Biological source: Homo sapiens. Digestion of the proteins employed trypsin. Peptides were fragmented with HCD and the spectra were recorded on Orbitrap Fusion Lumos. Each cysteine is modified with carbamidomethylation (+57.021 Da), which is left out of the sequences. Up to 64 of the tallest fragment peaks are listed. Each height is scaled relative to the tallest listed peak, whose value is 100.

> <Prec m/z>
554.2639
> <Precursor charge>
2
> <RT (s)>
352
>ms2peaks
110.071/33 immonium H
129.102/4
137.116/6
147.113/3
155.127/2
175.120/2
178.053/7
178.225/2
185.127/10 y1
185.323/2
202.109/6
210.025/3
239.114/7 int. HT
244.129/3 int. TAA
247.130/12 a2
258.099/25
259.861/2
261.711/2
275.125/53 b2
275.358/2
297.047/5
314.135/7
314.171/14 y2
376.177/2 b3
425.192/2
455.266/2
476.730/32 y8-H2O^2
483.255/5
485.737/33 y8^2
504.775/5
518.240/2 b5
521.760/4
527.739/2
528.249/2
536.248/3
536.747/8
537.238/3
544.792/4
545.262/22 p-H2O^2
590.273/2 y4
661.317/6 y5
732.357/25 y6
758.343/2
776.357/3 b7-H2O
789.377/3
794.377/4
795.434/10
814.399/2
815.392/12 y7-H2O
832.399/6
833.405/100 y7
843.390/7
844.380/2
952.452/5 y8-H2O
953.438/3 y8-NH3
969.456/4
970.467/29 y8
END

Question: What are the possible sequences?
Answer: HHTAAFEER[+10.0083], very strong

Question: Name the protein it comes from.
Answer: Plectin (PLEC, Q15149), residues 434 to 442.

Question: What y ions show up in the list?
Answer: y1, y2, y4, y5, y6, y7 and y8.

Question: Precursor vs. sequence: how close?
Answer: Compared with the calculated m/z (554.2639), the error amounts to 0.0 ppm.